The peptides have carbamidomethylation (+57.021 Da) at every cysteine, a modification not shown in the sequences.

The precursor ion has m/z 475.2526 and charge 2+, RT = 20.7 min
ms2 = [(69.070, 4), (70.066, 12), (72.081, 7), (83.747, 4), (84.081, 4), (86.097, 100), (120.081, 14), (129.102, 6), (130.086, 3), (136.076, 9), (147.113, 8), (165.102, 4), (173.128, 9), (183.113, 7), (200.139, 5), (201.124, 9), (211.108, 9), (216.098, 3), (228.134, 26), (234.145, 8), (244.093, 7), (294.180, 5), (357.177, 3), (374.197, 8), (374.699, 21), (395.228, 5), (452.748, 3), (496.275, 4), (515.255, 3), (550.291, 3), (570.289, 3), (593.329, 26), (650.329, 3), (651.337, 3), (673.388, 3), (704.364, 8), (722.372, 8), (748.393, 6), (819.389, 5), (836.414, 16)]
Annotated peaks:
147.113 y1 +K
294.180 y2 +F
395.228 y3 +T
496.275 y4 +T
593.329 y5 +P
722.372 y6 +E
836.414 y7 +N
228.134 b2 +IN
357.177 b3 +E
129.102 y1-H2O
130.086 y1-NH3
704.364 y6-H2O
819.389 y7-NH3
211.108 b2-NH3
200.139 a2
216.098 int. NE-CO
244.093 int. NE
70.066 imm. P
84.081 imm. K-NH3
86.097 imm. L/I
120.081 imm. F
Sequence: INEPTTFK, 0.99
Error: -1.1 ppm
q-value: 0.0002
Protein match: non-specific serine/threonine protein kinase (PSYICH_LOCUS4557, A0A9P0CR31)
Observed mass: 948.491 Da
Residues whose order the peaks leave open: none

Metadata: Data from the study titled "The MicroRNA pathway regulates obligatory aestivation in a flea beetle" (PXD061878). The sample originates from Psylliodes chrysocephalus. Sample details: material: whole body, adult females (pool of 4). Protein digestion was performed with trypsin. Peptides were fragmented with HCD and the spectra were recorded on Q Exactive.